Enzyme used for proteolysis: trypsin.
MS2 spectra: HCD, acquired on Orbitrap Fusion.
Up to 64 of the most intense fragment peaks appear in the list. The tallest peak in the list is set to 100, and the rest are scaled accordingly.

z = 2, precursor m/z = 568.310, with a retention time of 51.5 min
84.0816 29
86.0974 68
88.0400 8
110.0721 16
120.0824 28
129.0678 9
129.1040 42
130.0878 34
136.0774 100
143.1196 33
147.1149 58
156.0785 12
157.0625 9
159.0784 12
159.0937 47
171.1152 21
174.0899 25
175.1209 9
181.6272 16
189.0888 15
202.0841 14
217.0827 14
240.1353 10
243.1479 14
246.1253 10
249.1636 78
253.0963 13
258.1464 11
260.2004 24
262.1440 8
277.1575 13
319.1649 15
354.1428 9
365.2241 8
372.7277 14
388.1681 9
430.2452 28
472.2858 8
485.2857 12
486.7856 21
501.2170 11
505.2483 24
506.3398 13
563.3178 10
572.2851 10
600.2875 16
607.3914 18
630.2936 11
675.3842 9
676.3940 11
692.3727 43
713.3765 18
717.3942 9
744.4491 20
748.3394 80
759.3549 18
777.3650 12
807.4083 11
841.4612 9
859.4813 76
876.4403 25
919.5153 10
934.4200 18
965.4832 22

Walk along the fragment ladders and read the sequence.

Precursor m/z 568.310, charge 2+, neutral mass 1134.605 Da.

Reading from the C-terminal end, the y series starts at water plus a proton (19.018):
y1 147.1149: +128.0971 = K
y2 260.2004: +113.0855 = L/I
y4 506.3398: +246.1394 = a gap that may be F + V (this step gives no order)
y5 607.3914: +101.0516 = T
y6 744.4491: +137.0577 = H
y7 859.4813: +115.0322 = D
Taking the last y ion from MH+ leaves 276.13 = a gap that may be L/I + Y (this step gives no order)

Take a proton (1.007) as the start and read the b series from the N-terminus:
b2 277.1575: +276.1502 = a gap that may be L/I + Y (this step gives no order)
b ion 630.2936: +353.1361 = an unassigned stretch
b ion 777.3650: +147.0714 = F
b ion 876.4403: +99.0753 = V
From: last b ion; to: whole peptide (MH+ - H2O); difference: 241.16 = a gap that may be K + L/I, or L/I + Q (this step gives no order)

Sequence with mass gaps: [276.1502]DHTFVLK. Any L could be I.

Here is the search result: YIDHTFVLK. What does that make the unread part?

- YI: calculated 276.147, observed 276.1502
The peptide's calculated mass is 1134.607 Da.

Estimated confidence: 0.99
Annotation:
| m/z | ion |
|---|---|
| 84.08 | imm(K-NH3) |
| 86.10 | imm(L/I) |
| 88.04 | imm(D) |
| 110.07 | imm(H) |
| 120.08 | imm(F) |
| 129.10 | y1-H2O |
| 130.09 | y1-NH3 |
| 136.08 | imm(Y) |
| 147.11 | y1 |
| 249.16 | a2 |
| 253.10 | internal DH |
| 260.20 | y2 |
| 277.16 | b2 |
| 354.14 | internal DHT |
| 372.73 | y6²⁺ |
| 430.25 | y7²⁺ |
| 486.79 | y8²⁺ |
| 501.22 | internal DHTF |
| 506.34 | y4 |
| 607.39 | y5 |
| 630.29 | b5 |
| 744.45 | y6 |
| 759.35 | b6-H2O |
| 777.37 | b6 |
| 841.46 | y7-H2O |
| 859.48 | y7 |
| 876.44 | b7 |
Likely co-fragmented peptide: NSWGADWGDK (2+), giving b2 202.08, y2 262.14, y3 319.16, b3 388.17, y4 505.25, y7 748.34, y8 934.42